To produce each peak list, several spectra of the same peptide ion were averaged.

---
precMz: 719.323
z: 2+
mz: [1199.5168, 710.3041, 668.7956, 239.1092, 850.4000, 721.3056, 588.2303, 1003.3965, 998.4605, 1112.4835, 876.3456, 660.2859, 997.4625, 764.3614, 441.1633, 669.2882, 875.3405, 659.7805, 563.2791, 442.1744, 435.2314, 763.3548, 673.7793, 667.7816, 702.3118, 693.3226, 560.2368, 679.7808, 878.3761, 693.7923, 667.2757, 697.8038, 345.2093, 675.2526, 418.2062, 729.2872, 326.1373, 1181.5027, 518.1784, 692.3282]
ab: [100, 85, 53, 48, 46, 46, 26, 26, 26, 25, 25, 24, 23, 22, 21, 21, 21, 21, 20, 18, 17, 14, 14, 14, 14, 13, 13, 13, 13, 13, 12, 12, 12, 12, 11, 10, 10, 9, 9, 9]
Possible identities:
#1 THSDFSAEQPYR [0.99]
Modifications: none
Explained intensity: 72%
Explained peaks: 1199.52 y10, 710.30 precursor-H2O 2+, 668.80 y11 2+, 239.11 b2, 850.40 y7, 588.23 b5, 1003.40 b9, 998.46 y8 M+1, 1112.48 y9, 660.29 y11-NH3 2+, 997.46 y8, 441.16 b4, 669.29 y11 2+ M+1, 875.34 b8, 659.78 y11-H2O 2+, 563.28 y4, 435.23 y3, 763.35 y6, 560.24 a5, 675.25 b6, 418.21 y3-NH3, 326.14 b3, 1181.50 y10-H2O, 692.33 y5

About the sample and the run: organism=Zea mays. Fragmentation mode: CID.